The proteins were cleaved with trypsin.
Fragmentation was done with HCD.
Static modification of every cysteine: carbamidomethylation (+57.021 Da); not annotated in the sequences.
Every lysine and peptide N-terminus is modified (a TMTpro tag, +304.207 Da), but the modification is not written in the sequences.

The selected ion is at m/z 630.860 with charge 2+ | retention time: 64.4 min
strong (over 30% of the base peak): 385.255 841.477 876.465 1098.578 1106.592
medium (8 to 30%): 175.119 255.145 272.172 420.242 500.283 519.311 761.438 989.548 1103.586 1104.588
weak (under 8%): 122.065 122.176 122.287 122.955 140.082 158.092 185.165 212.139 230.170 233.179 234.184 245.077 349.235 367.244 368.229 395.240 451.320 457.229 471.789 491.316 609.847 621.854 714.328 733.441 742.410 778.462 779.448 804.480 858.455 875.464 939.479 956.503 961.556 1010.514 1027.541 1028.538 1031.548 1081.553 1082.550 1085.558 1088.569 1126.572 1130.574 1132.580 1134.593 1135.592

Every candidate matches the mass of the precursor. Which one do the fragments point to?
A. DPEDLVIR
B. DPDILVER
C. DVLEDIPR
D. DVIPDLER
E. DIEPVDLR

Answer C: DVLEDIPR.

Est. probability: 99%
Peak assignments: 175.12 is y1 | 272.17 is y2 | 385.26 is y3 | 500.28 is y4 | 742.41 is y6 | 841.48 is y7 | 420.24 is b1 | 519.31 is b2 | 761.44 is b4 | 876.47 is b5 | 989.55 is b6 | 158.09 is y1-NH3 | 255.15 is y2-NH3 | 367.24 is y3-H2O | 368.23 is y3-NH3 | 858.46 is b5-H2O | 491.32 is a2 | 733.44 is a4 | 961.56 is a6 | 621.85 is prec-H2O 2+ | 245.08 is int. ED | 457.23 is int. VLED